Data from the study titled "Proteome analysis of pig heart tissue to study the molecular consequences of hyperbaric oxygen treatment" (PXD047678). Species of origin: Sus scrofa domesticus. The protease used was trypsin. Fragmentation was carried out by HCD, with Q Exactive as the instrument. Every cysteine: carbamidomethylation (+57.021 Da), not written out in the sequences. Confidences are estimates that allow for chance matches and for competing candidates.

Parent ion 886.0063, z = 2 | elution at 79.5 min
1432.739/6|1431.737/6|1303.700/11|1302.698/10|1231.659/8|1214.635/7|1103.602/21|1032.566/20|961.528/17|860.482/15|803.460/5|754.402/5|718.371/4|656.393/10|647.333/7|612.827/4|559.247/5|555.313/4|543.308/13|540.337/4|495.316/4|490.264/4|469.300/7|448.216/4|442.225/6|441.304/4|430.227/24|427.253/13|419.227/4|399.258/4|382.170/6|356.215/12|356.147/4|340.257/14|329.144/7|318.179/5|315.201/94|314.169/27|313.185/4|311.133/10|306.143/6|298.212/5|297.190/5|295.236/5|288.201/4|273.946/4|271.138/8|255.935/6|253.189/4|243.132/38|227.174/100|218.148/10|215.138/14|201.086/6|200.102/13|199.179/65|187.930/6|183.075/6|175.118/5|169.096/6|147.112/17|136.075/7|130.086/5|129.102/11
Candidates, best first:
* LLLEAQAATGFLLDPAK (firm, 99%)
Formula: C82H135N19O24; Calculated monoisotopic mass: 1769.9927 Da; Backbone bonds with an ion: 15 of 16; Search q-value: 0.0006; Order not fixed by the main ion series: none
Annotated peaks: 227.174 -> b(2), 315.201 -> y(3), 199.179 -> a(2), 243.132 -> internal LE, 314.169 -> internal LEA, 430.227 -> y(4), 1103.602 -> y(11), 1032.566 -> y(10), 961.528 -> y(9), 147.112 -> y(1), 860.482 -> y(8), 215.138 -> internal LE-CO, 340.257 -> b(3), 543.308 -> y(5), 200.102 -> internal AQ, 427.253 -> internal LLEA, 356.215 -> internal LLE, 1303.700 -> y(13) 13C, 129.102 -> y(1)-H2O, 656.393 -> y(6), 1302.698 -> y(13), 311.133 -> internal EAQ-H2O, 218.148 -> y(2), 271.138 -> internal AQA, 1231.659 -> y(12), 1214.635 -> y(12)-NH3, 329.144 -> internal EAQ, 469.300 -> b(4), 1432.739 -> y(14) 13C, 169.096 -> internal PA, 306.143 -> internal TGF, 201.086 -> internal EA, 183.075 -> internal EA-H2O, 442.225 -> internal LEAQ, 1431.737 -> y(14), 803.460 -> y(7), 130.086 -> y(1)-NH3, 318.179 -> internal GFL, 297.190 -> y(3)-H2O, 419.227 -> internal TGFL, 540.337 -> b(5), 441.304 -> a(4)